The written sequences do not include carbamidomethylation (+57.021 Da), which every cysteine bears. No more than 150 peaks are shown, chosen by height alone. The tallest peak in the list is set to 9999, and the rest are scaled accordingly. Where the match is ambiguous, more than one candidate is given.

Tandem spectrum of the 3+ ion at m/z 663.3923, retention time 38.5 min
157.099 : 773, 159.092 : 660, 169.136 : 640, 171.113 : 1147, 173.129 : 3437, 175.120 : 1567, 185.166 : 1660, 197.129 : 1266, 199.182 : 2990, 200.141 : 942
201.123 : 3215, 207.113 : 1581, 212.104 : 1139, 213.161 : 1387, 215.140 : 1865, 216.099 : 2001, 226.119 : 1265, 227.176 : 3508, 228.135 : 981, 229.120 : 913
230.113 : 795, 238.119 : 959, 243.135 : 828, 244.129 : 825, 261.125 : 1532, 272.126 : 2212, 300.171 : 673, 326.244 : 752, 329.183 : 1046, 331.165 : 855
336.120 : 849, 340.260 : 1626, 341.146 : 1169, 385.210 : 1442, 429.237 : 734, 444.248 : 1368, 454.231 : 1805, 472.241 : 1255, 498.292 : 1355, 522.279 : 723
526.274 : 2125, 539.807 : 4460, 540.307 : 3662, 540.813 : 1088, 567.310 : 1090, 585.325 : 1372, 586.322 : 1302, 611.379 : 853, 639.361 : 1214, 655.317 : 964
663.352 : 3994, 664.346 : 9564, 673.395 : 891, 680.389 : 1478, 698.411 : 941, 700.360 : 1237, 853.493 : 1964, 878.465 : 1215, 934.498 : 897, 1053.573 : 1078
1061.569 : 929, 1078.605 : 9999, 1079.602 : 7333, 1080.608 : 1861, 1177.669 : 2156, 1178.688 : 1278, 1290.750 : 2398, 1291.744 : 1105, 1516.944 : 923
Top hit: LSN[Deamidated]GVLIIVPQTLIHNQK (confidence 95%)
Mass error: +4.3 ppm
Explained intensity: 64%
Observed mass: 1987.155 Da
Labelled peaks: 157.099: int GV, 169.136: int VP-28, 173.129: a2, 185.166: int VL-28, 197.129: int VP, 199.182: int LI-28, 201.123: b2, 212.104: int QT-18, 213.161: int VL, 215.140: int TL, 226.119: int PQ, 227.176: int LI, 230.113: int QT, 272.126: int N[Deamidated]GV, 326.244: int VLI, 340.260: int LII, 385.210: int N[Deamidated]GVL, 444.248: a5, 454.231: b5-18, 472.241: b5, 526.274: y4, 539.807: y9^2, 540.307: y9^2 iso1, 540.813: y9^2 iso2, 567.310: b6-18, 585.325: b6, 639.361: y5, 680.389: b7-18, 698.411: b7, 853.493: y7, 1061.569: y9-17, 1078.605: y9, 1079.602: y9 iso1, 1080.608: y9 iso2, 1177.669: y10, 1290.750: y11, 1291.744: y11 iso1, 1516.944: y13

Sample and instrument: Recorded for this sample: organism: Plasmodium falciparum; strain: NF54; extract: streptavidin pull-down of biotinylated proteins; method: nanoLC-MS/MS Orbitrap Exploris 480 DDA positive mode. Enzyme: trypsin. Fragmented using HCD.